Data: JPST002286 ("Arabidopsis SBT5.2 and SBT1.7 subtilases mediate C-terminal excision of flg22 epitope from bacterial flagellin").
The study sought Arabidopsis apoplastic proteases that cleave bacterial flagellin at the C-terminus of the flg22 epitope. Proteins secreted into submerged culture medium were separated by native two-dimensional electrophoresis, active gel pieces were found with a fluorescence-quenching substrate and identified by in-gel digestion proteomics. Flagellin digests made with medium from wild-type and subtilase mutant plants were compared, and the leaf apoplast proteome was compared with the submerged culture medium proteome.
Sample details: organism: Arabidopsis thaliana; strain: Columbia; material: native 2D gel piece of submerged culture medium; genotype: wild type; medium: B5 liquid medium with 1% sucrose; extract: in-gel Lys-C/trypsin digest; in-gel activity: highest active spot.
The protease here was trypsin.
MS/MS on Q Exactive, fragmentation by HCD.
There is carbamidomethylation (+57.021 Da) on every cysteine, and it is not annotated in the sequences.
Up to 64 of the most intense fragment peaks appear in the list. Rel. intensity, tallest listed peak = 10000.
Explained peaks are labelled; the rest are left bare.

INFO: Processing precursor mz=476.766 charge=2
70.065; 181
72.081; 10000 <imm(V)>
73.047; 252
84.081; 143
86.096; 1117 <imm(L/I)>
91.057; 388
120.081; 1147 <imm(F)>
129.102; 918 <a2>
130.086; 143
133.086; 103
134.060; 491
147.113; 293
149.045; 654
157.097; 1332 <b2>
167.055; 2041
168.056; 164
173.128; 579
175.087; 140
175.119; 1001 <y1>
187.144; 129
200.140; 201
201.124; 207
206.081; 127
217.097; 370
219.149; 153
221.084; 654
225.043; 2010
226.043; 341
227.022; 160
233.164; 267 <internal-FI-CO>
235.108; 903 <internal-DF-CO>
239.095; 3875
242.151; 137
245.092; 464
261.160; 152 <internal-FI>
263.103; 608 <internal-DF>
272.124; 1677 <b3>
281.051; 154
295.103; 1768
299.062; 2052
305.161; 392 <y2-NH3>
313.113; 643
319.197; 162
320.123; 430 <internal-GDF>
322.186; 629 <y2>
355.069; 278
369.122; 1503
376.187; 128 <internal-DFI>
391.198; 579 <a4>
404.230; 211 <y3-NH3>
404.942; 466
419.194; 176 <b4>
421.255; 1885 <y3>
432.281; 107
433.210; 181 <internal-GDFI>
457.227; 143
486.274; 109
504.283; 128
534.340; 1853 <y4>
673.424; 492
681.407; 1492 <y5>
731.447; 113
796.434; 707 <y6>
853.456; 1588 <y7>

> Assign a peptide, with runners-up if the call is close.
VGDFIVFR, 0.99

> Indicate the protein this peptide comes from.
Early nodulin-like protein 14 (ENODL14, Q9SK27, Arabidopsis thaliana), residues 61 to 68; the same sequence is also encoded elsewhere (other genes: 1).